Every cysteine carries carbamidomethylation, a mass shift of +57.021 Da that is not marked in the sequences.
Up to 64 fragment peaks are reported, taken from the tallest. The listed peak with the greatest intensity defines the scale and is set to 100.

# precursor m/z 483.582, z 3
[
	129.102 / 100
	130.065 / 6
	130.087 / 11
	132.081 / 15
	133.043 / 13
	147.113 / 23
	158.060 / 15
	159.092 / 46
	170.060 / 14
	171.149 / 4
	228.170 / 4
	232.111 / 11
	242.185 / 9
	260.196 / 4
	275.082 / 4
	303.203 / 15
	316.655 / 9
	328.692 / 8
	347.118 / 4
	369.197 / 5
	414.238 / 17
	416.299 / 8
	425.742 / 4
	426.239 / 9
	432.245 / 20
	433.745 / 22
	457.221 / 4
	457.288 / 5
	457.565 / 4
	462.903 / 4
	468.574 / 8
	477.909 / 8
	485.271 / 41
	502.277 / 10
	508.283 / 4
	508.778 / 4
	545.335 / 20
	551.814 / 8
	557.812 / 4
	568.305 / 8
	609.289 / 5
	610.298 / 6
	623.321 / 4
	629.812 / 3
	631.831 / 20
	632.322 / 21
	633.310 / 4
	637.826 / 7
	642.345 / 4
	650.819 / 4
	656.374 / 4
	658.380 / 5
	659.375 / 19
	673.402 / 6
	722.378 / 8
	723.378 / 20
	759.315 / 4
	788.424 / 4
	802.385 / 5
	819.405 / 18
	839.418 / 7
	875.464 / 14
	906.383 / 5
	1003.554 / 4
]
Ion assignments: 147.11 = y1 +K; 416.30 = y3 +LR; 545.34 = y4 +E; 673.40 = y5 +Q; 788.42 = y6 +D; 875.46 = y7 +S; 1003.55 = y8 +K; 502.28 = y8^2; 551.81 = y9^2 +V; 631.83 = y10^2 +C; 347.12 = b2 +WC; 129.10 = y1-H2O; 130.09 = y1-NH3; 656.37 = y5-NH3; 328.69 = y5-NH3^2; 623.32 = y10-NH3^2; 759.32 = b6-NH3; 477.91 = parent-NH3^3; 133.04 = immonium C(cam); 159.09 = immonium W
Leading candidate: WCVKSDQELRK
Certainty: 99%
Modifications: only the fixed ones; Monoisotopic mass: 1447.7242 Da; Share of listed intensity explained: 44%; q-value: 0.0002
Further peaks fit a co-eluting peptide: KVDAAM(ox)CNIEGVK, charge 3, m/z 484.24; its peaks: 228.17 = b2; 303.20 = y3; 414.24 = b4; 432.25 = y4; 485.27 = b5; 659.38 = y6; 819.41 = y7; 906.38 = b8

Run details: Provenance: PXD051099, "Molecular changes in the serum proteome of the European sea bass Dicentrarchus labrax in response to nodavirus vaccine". Organism(s): Dicentrarchus labrax. Proteins were subjected to digestion with trypsin. The data come from Orbitrap Exploris 480.